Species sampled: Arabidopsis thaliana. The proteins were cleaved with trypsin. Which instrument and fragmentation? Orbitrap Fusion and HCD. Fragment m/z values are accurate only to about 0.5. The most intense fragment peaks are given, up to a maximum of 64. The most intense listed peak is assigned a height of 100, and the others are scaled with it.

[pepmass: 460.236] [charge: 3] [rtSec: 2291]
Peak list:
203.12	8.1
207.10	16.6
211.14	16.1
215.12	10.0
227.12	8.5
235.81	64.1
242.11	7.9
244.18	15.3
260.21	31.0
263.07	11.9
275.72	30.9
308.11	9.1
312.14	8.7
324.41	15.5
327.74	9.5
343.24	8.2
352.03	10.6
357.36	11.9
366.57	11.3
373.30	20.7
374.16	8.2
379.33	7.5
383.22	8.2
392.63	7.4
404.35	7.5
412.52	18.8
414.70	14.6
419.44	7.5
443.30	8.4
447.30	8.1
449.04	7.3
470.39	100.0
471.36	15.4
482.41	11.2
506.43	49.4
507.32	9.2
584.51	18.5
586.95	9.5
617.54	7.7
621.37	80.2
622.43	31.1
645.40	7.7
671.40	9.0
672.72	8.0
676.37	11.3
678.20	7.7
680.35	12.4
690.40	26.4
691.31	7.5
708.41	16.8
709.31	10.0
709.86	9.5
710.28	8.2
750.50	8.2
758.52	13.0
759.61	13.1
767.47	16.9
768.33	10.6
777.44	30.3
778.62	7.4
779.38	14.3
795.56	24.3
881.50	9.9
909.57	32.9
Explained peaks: 260.21 y2 +LK, 470.39 y4 +PL, 235.81 y4²⁺, 584.51 y5 +N, 671.40 y6 +S, 758.52 y7 +S, 244.18 b2 +SR, 506.43 b4 +FD, 621.37 b5 +D, 708.41 b6 +S, 795.56 b7 +S, 909.57 b8 +N, 777.44 b7-H2O, 373.30 y3 or b3-H2O, 471.36 y4 iso1, 507.32 b4 iso1, 622.43 b5 iso1, 709.31 b6 iso1, 778.62 b7-H2O iso1
Potential peptides:
- SRFDDSSNPLLK: 99%
PTMs: none; Matched intensity: 54%; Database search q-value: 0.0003; Observed mass: 1377.686 Da